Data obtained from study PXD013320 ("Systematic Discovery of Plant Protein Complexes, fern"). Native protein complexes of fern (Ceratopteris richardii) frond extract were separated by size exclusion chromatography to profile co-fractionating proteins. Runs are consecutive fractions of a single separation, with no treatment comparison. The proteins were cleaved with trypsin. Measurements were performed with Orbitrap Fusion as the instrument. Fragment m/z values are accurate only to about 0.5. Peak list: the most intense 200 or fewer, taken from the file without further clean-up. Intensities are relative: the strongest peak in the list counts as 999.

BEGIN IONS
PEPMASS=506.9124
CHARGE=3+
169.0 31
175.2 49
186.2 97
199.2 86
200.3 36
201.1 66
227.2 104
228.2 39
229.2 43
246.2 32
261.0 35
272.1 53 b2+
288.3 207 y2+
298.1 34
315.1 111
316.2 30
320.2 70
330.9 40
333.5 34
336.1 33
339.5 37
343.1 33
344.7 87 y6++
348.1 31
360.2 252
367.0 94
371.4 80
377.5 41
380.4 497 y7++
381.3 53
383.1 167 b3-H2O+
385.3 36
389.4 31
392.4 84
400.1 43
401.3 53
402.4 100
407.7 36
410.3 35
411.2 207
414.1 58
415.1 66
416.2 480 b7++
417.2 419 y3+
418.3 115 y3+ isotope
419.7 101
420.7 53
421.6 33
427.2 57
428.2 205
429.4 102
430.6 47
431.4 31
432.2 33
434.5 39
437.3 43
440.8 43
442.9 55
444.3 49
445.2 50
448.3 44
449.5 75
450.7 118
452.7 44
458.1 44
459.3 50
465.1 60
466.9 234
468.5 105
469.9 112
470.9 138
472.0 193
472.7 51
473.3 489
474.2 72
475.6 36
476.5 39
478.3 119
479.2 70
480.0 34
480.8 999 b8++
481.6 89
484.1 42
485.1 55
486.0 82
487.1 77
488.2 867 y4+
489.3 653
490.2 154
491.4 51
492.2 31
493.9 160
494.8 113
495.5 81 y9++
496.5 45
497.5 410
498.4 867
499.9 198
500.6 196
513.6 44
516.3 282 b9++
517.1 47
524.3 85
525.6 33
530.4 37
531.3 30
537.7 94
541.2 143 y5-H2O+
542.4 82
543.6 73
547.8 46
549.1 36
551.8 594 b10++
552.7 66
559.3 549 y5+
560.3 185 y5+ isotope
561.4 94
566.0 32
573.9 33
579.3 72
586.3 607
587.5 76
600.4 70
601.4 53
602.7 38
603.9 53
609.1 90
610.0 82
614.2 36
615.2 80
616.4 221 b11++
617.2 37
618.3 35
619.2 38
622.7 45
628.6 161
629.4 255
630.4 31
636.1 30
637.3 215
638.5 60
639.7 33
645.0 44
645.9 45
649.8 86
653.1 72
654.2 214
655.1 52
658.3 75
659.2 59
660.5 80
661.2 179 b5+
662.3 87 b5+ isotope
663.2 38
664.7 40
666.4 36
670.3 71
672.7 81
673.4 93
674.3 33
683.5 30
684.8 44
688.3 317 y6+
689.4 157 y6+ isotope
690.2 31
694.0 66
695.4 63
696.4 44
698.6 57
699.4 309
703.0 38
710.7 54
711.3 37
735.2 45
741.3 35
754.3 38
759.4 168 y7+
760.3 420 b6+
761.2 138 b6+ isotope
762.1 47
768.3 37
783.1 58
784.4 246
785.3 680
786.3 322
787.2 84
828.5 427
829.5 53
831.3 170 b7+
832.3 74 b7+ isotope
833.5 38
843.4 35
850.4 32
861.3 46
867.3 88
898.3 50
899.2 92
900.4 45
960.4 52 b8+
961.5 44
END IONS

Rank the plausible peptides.
#1 DREEMVAEAAELR 99%

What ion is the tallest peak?
For m/z 480.8, the assignment is b8++: the first 8 residues (DREEMVAE), charge 2+.

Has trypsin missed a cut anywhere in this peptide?
After R2; 1 in total.

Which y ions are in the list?
y2, y3, y4, y5, y6, y7 and y9.

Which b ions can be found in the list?
b2, b5, b6, b7, b8, b9, b10 and b11.